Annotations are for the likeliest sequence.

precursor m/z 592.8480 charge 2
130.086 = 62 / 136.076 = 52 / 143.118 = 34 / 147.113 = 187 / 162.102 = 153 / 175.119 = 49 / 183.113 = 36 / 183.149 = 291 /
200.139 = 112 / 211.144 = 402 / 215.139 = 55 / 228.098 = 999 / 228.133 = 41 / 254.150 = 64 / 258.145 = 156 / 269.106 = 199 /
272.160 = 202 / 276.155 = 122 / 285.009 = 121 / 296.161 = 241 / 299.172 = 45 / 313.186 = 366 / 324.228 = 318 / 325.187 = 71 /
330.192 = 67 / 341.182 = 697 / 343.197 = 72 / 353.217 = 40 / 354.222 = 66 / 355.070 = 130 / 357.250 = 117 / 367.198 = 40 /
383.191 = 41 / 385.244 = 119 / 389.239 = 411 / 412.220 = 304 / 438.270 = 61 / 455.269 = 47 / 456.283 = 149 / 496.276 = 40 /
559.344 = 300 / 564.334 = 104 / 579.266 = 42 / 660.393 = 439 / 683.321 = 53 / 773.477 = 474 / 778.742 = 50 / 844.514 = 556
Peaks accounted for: 147.11 is y1 +K, 276.16 is y2 +E, 389.24 is y3 +L, 559.34 is y5 +GI, 660.39 is y6 +T, 773.48 is y7 +L, 844.51 is y8 +A, 228.10 is b2 +(+42.01)-AN, 341.18 is b3 +L, 412.22 is b4 +A, 130.09 is y1-17, 258.15 is y2-18, 313.19 is a3, 200.14 is internal NL-28, 215.14 is internal LT, 228.13 is internal NL, 254.15 is internal LTG-18, 272.16 is internal LTG, 299.17 is internal NLA, 343.20 is internal ALTG, 385.24 is internal LTGI
Top candidate: (+42.01)-ANLALTGILEK, probability 99%
Modifications: acetylation on the N-terminus
Molecular formula: C53H93N13O17
Theoretical neutral mass: 1183.6812 Da
Explained intensity: 66%
Cleavages seen: 8 of 10
From protein: Cullin-associated NEDD8-dissociated protein 1 (KK1_026009, A0A151SBE1)
Organism: Cajanus cajan
Measured neutral mass: 1183.681 Da
Residues whose order the peaks leave open: A1-N2, G7-I8

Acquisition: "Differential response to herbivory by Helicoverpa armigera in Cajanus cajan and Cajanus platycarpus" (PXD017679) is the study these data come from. Taxonomy: Cajanus cajan. Conditions of this sample: material: leaf. Protease: trypsin. Acquisition instrument: Q Exactive HF.